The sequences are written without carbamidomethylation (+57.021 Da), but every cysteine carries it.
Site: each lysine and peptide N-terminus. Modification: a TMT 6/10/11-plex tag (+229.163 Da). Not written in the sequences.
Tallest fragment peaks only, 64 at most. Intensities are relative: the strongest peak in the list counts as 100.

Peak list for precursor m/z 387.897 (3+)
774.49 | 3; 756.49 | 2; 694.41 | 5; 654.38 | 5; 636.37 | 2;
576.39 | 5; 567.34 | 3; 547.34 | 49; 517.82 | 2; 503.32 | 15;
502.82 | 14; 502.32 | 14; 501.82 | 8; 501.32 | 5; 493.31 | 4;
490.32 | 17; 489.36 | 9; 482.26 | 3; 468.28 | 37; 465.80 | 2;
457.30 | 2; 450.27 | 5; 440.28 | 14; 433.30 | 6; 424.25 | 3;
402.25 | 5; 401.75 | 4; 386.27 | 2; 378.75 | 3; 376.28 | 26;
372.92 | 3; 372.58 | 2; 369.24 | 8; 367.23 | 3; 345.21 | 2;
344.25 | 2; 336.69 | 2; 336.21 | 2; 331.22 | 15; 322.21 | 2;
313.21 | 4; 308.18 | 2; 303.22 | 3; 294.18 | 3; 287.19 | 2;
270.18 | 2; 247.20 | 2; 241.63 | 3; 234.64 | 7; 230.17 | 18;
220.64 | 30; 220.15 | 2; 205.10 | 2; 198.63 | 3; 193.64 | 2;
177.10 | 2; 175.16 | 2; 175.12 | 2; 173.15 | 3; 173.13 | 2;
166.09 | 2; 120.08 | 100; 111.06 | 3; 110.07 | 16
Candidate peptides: {"THFGGGK": 0.99}
Mods: only the fixed ones
Share of listed intensity explained: 61%
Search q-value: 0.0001
Measured neutral mass: 1160.669 Da
Fragment annotation:
imm. H 110.07
imm. F 120.08
internal FG-CO 177.10
internal FG 205.10
intact tag 230.17
b2++ 234.64
a1 303.22
b3++ 308.18
b1 331.22
b4++ 336.69
y1 376.28
y2 433.30
a2 440.28
b2-H2O 450.27
b2 468.28
y3 490.32
y4 547.34
y5 694.41

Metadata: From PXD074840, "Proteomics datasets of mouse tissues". Source organism: Mus musculus. Sample conditions: strain: C57BL/6N; sex: male and female mixed in TMT set. Protein digestion was performed with trypsin. MS instrument: Orbitrap Exploris 240 | fragmentation: HCD.